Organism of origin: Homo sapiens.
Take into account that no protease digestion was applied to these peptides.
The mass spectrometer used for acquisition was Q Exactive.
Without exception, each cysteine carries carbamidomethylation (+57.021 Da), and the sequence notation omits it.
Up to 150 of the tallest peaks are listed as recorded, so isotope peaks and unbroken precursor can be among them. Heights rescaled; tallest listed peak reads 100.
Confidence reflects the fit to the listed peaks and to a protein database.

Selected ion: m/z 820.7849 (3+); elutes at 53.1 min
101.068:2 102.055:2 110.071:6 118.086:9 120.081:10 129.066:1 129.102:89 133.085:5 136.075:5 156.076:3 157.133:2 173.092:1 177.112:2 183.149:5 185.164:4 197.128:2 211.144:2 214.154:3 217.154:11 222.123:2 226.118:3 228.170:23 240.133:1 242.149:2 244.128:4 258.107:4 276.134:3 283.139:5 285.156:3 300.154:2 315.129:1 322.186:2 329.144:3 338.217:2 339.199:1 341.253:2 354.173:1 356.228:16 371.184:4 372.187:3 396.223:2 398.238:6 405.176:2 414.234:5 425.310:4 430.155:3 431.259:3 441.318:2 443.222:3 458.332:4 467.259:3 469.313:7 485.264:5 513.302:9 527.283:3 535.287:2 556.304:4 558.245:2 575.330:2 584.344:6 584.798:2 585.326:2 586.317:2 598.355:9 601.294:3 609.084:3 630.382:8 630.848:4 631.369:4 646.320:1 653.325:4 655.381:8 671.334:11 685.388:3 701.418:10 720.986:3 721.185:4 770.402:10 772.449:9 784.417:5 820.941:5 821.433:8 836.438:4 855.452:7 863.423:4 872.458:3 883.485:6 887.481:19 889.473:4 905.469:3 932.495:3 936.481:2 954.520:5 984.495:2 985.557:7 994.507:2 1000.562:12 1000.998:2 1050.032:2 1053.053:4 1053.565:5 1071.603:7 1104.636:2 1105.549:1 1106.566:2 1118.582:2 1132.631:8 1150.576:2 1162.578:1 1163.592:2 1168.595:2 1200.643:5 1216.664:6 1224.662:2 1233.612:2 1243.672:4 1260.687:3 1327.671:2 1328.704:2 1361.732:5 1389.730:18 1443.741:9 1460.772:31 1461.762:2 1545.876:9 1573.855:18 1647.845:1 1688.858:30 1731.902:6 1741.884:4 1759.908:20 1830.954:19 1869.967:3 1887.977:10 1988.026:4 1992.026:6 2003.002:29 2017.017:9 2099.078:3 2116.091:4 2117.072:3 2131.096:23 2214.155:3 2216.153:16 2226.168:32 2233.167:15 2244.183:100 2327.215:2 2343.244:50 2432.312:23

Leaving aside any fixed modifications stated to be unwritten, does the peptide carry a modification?
No.

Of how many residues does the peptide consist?
23 amino acid residues.

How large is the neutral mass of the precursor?
2459.333 Da; that is (m/z − 1.00728) times 3.

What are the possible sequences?
VKQIESKTAFQEALDAAGDKLVV, probability 0.98

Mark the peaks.
2244.183  b21
2343.244  b22
2226.168  b21-H2O
1460.772  b13
2003.002  b19
228.170  b2
2131.096  b20
1759.908  b16
1830.954  b17
887.481  y9
1573.855  b14
1389.730  b12
356.228  b3
2216.153  y21-NH3
2233.167  y21
1000.562  y10
217.154  y2
1887.977  b18
120.081  Imm-F
701.418  y7
118.086  y1
1443.741  b13-NH3
772.449  y8
598.355  b5
1132.631  b10
630.382  y6
1071.603  y11
985.557  b9
469.313  b4
1992.026  y19
398.238  b7-H2O^2
414.234  internal-GDKL
1361.732  a12
1200.643  y12
1053.053  y20^2
244.128  internal-DK
630.848  b11^2
458.332  y4
1243.672  b11-NH3
258.107  internal-QE
836.438  b15-NH3^2
1869.967  b18-H2O
276.134  internal-FQ
1260.687  b11
372.187  internal-AGDK
685.388  b6
214.154  internal-QI-CO
329.144  internal-QEA
242.149  internal-QI
102.055  Imm-E
338.217  b3-H2O
341.253  internal-KLV
300.154  internal-ALD
1104.636  a10
1328.704  y13
211.144  b2-NH3
441.318  a4
405.176  internal-FQE
315.129  internal-DAAG
339.199  b3-NH3
173.092  internal-TA
129.066  internal-AG
1647.845  y16

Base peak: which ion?
Peak at m/z 2244.183, assigned b21: the first 21 residues (VKQIESKTAFQEALDAAGDKL), charge 1+.